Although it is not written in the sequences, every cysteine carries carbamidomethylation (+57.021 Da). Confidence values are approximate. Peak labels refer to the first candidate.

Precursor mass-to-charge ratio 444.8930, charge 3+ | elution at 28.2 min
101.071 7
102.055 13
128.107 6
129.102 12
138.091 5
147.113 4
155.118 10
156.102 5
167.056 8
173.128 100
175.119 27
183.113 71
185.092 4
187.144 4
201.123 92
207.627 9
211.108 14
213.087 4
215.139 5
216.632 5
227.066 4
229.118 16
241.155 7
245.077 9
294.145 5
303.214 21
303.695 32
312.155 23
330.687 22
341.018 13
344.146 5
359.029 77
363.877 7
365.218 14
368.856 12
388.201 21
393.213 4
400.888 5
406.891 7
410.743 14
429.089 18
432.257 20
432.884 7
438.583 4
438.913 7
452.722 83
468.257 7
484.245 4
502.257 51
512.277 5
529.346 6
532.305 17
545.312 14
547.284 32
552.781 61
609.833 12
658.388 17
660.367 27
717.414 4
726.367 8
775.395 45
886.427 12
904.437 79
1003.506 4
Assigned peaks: a1 102.055; y1 175.119; a2 201.123; y3-H2O^2 207.627; b2-H2O 211.108; y3^2 216.632; int(ED-H2O) 227.066; b2 229.118; int(ED) 245.077; y2 303.214; b3-H2O 312.155; y5^2 330.687; int(VED) 344.146; y9^3 368.856; y6^2 388.201; y3 432.257; y7^2 452.722; y8^2 502.257; y4 547.284; y9^2 552.781; y5 660.367; y6 775.395; y7-H2O 886.427; y7 904.437; y8 1003.506
Sequences that fit:
  EVTVEDLDEKR 0.99
Modified residues: none | Elemental formula: C55H93N15O23 | Calculated monoisotopic mass: 1331.6569 Da | Precursor error: +0.2 ppm | Matched intensity: 56% | Backbone bonds with an ion: 9 of 10 | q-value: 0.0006 | Species: Caenorhabditis elegans | Neutral mass: 1331.657 Da

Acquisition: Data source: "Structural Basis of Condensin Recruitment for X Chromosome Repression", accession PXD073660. Sample: Caenorhabditis elegans. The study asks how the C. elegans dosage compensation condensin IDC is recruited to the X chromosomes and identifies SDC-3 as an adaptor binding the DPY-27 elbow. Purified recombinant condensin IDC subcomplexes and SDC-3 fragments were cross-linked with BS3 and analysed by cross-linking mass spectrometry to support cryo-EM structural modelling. Sample details: treatment: BS3 cross-linking; dose: 0.5 mM BS3; extract: in-gel trypsin digest of cross-linked bands. Proteolysis: trypsin. Recorded on Orbitrap Ascend.